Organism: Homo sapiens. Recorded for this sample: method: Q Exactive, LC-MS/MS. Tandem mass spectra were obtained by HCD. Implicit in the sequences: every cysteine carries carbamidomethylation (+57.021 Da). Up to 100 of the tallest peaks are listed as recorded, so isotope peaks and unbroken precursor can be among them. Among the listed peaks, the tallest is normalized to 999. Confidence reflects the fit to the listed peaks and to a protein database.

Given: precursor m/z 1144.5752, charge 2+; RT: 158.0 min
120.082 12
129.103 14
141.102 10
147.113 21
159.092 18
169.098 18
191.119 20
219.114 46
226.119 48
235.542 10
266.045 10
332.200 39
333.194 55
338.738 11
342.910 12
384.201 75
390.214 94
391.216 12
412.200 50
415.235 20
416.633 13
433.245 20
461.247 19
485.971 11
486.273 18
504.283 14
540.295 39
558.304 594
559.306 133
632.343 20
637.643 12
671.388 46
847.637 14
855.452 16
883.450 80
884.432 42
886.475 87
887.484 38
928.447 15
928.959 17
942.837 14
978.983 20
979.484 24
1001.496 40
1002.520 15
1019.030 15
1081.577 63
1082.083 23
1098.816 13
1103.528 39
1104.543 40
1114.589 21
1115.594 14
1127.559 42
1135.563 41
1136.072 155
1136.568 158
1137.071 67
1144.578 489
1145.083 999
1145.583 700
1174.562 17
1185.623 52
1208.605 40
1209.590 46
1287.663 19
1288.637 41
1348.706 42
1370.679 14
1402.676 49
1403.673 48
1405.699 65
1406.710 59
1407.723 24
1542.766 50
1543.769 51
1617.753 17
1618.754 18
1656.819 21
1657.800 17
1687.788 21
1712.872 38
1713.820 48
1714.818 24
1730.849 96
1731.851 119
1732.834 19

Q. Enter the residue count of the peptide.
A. Residue count: 21.

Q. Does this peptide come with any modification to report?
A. Modifications to report: none.

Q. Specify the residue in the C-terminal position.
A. K = lysine.

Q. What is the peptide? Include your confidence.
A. AFITAQNHGYALDNTLPAGWK - 99%

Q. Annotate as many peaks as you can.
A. imm F = 120.08; y1-H2O = 129.10; internal PA-CO = 141.10; y1 = 147.11; imm W = 159.09; internal PA = 169.10; a2 = 191.12; b2 = 219.11; internal PAG = 226.12; b3 = 332.20; y2 = 333.19; y3 = 390.21; y3 M+1 = 391.22; internal PAGW = 412.20; b4-H2O = 415.24; b4 = 433.25; y4 = 461.25; b5-H2O = 486.27; b5 = 504.28; y5 = 558.30; y5 M+1 = 559.31; b6 = 632.34; y6 = 671.39; a8 = 855.45; b8 = 883.45; y16-NH3(2+) = 884.43; y8 = 886.48; y8 M+1 = 887.48; y17(2+) = 928.45; y18(2+) = 978.98; y18(2+) M+1 = 979.48; y9 = 1001.50; b10 = 1103.53; y10 = 1114.59; y10 M+1 = 1115.59; precursor-H2O(2+) = 1135.56; precursor-NH3(2+) = 1136.07; precursor-NH3(2+) M+1 = 1136.57; precursor-NH3(2+) M+2 = 1137.07; precursor(2+) = 1144.58; precursor(2+) M+1 = 1145.08; precursor(2+) M+2 = 1145.58; b11 = 1174.56; y11 = 1185.62; b12 = 1287.66; y12 = 1348.71; b13 = 1402.68; b13 M+1 = 1403.67; y13 = 1405.70; y13 M+1 = 1406.71; y13 M+2 = 1407.72; y14 = 1542.77; y14 M+1 = 1543.77; b15 = 1617.75; b15 M+1 = 1618.75; y15 = 1656.82; b16-H2O = 1712.87; b16-NH3 = 1713.82; b16-NH3 M+1 = 1714.82; b16 = 1730.85; b16 M+1 = 1731.85

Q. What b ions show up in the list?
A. b2, b3, b4, b5, b6, b8, b10, b11, b12, b13, b15 and b16.

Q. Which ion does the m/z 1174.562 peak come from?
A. Assignment for m/z 1174.562: b11, i.e. the first 11 residues (AFITAQNHGYA), charge 1+.